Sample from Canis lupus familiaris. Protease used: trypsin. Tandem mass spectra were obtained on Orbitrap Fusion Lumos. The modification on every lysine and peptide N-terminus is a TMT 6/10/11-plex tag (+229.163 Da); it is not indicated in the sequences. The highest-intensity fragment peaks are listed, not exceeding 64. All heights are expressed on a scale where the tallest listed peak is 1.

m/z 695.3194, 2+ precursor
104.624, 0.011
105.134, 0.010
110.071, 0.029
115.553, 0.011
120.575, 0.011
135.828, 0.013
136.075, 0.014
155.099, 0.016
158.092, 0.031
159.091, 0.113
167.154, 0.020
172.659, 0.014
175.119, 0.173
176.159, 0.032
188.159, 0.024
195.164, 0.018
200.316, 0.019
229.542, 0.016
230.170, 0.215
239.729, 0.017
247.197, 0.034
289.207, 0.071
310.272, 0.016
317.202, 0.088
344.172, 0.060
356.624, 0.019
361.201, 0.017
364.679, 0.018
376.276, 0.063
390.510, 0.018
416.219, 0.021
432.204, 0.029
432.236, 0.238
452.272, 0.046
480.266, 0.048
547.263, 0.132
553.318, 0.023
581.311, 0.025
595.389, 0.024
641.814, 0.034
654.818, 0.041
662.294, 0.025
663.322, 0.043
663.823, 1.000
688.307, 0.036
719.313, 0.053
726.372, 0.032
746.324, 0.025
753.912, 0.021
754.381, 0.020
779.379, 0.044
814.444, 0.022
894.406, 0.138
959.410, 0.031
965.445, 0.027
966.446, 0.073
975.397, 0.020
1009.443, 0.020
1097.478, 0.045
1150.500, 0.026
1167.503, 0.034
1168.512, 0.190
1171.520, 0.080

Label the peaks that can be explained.
m/z 432.236: y3
m/z 230.170: cleaved tag
m/z 175.119: y1
m/z 894.406: b6-CH4SO
m/z 547.263: y4
m/z 159.091: Imm-W
m/z 317.202: b1
m/z 289.207: a1
m/z 344.172: y2-NH3
m/z 480.266: b2
m/z 452.272: a2
m/z 779.379: b5-CH4SO
m/z 663.322: parent-CH4SO++
m/z 158.092: y1-NH3
m/z 965.445: b7-CH4SO
m/z 662.294: y5
m/z 581.311: b3
m/z 553.318: a3
m/z 1009.443: y8-CH4SO
m/z 361.201: y2
m/z 136.075: Imm-Y

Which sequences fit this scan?
SYTM[+15.9949]DDAWR
Confidence: 99%

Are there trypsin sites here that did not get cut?
No.

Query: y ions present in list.
y1, y2, y3, y4 and y5.

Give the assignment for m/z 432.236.
m/z: 432.236 | Ion: y3 | Description: the last 3 residues (AWR), charge 1+